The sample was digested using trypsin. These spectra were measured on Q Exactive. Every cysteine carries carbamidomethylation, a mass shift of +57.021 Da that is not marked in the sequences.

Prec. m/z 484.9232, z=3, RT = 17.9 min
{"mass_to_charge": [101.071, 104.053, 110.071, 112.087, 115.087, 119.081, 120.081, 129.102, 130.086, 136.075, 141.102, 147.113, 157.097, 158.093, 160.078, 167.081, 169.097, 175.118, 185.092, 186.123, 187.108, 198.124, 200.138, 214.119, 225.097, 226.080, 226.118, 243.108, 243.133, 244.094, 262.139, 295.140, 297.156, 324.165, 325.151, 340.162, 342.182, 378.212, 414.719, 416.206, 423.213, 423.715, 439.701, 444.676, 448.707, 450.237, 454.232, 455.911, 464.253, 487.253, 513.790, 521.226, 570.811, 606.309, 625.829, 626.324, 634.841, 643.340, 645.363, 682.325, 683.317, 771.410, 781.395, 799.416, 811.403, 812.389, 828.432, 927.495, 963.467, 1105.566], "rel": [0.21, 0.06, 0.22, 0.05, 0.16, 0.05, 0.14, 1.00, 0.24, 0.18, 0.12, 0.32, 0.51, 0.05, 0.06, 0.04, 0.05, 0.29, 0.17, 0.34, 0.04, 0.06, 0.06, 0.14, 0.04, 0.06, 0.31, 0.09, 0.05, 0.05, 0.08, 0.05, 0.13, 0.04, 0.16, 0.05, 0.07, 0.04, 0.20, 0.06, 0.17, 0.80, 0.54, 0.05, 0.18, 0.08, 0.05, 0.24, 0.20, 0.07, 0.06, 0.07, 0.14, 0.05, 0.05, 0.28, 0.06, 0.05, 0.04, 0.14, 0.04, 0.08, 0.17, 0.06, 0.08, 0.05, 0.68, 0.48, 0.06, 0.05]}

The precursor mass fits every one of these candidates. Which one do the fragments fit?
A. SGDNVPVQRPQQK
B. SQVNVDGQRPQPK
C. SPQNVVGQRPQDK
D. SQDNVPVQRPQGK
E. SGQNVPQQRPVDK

Option C, SPQNVVGQRPQDK.

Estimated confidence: high
Identified fragments:
101.071 Imm-Q
112.087 Imm-R-NH3
129.102 y1-H2O
130.086 y1-NH3
147.113 y1
157.097 a2
167.081 b2-H2O
185.092 b2
262.139 y2
295.140 b3-H2O
340.162 internal PQN
414.719 y7 2+
455.911 y12 3+
464.253 y8 2+
487.253 y4
513.790 y9 2+
570.811 y10 2+
625.829 y11-H2O 2+
626.324 y5-NH3
634.841 y11 2+
771.410 y6
811.403 y7-NH3
828.432 y7
927.495 y8